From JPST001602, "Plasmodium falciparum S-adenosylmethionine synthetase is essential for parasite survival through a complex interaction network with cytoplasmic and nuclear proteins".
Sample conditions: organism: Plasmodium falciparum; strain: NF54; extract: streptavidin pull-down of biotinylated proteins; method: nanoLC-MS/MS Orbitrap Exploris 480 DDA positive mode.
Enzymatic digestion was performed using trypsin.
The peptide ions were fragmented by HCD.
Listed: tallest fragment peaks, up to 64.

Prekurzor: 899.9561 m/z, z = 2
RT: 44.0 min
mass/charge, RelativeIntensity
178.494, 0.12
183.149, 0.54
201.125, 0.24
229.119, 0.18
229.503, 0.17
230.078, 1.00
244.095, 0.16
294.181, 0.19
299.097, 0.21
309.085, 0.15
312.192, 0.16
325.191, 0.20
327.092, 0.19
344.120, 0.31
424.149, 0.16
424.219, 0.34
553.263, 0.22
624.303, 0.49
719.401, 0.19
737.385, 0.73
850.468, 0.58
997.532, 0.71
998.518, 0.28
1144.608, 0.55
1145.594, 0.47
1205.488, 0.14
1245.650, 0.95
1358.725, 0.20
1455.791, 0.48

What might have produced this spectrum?
NDNPITFFIIAENYK (99%)

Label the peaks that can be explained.
b2 230.08
internal EN 244.10
internal PIT-H2O 294.18
internal PIT 312.19
b3-NH3 327.09
b3 344.12
b4-NH3 424.15
y3 424.22
y4 553.26
y5 624.30
y12-H2O++ 719.40
y6 737.39
y7 850.47
y8 997.53
y9 1144.61
y10 1245.65
y11 1358.73
y12 1455.79

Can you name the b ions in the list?
b2 and b3.

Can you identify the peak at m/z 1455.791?
For m/z 1455.791, the assignment is y12: the last 12 residues (PITFFIIAENYK), charge 1+.